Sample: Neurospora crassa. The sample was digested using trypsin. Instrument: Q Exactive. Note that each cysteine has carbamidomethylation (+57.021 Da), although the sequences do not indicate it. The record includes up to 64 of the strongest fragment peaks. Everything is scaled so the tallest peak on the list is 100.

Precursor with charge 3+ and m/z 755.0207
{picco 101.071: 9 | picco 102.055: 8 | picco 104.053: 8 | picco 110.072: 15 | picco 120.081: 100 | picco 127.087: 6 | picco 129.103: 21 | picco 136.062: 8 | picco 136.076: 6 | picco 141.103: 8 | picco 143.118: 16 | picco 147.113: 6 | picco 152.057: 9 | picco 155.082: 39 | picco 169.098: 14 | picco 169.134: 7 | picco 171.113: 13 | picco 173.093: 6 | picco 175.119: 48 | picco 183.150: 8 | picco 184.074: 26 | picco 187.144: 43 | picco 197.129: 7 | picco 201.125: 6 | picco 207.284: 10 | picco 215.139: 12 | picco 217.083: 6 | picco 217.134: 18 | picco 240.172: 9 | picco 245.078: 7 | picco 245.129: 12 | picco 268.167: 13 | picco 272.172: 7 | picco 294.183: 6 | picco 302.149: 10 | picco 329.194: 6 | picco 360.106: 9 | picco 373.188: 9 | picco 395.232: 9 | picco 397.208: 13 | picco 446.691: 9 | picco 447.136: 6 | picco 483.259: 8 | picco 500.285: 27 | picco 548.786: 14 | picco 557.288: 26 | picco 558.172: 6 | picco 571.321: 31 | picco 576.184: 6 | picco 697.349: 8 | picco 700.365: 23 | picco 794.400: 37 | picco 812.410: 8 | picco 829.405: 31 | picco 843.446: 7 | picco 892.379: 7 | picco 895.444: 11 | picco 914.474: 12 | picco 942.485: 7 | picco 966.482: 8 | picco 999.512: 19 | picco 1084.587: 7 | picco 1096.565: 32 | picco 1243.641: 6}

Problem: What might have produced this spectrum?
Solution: TISEDDEMVFPGIEEAPLDR (prob. 99%)

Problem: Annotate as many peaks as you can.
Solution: 120.081 -> imm F, 175.119 -> y1, 187.144 -> a2, 155.082 -> int PG, 1096.565 -> y10, 571.321 -> y5, 829.405 -> y7, 500.285 -> y4, 700.365 -> y6, 999.512 -> y9, 217.134 -> int FP-CO, 143.118 -> int GI-CO, 548.786 -> y10(2+), 169.098 -> int AP, 171.113 -> int GI, 268.167 -> int PGI, 397.208 -> int PGIE, 245.129 -> int FP, 215.139 -> b2, 302.149 -> int FPG, 360.106 -> int EDD, 141.103 -> int AP-CO, 483.259 -> y4-NH3, 102.055 -> imm E, 104.053 -> imm M, 245.078 -> int ED, 942.485 -> y8, 197.129 -> b2-H2O, 127.087 -> int PG-CO, 217.083 -> int SE, 201.125 -> int IS, 1243.641 -> y11, 447.136 -> int SEDD